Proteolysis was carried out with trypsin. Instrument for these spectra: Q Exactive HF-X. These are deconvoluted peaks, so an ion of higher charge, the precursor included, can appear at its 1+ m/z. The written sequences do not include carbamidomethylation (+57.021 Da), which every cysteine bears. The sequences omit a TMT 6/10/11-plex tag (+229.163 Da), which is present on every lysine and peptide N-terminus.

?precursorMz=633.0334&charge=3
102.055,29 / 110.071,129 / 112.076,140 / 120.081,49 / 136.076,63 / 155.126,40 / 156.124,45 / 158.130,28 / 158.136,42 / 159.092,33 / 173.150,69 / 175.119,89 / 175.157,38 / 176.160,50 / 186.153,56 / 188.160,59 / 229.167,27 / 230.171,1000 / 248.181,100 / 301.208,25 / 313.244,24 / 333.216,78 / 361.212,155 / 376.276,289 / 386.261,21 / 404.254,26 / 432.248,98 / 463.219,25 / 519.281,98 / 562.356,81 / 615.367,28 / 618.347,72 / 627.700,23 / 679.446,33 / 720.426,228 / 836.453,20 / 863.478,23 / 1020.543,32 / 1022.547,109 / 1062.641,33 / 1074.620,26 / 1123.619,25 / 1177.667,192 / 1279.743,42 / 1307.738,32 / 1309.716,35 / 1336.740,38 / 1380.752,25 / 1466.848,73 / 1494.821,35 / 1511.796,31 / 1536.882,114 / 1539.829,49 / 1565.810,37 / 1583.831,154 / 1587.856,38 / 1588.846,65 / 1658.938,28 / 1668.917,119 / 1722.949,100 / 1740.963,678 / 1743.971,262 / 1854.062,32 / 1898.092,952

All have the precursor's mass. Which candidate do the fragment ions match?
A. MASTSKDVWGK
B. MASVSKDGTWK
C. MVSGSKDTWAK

Best fit: B
Number of matched b and y ions: 5 for A, 11 for B and 3 for C.

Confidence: very high
Ions assigned: 230.171 is cleaved tag, 376.276 is y1, 720.426 is y4, 1177.667 is b7, 361.212 is b1, 1536.882 is y10, 519.281 is b3, 432.248 is b2, 562.356 is y2, 333.216 is a1, 618.347 is b4, 1279.743 is y7, 159.092 is immonium W, 1062.641 is b6, 404.254 is a2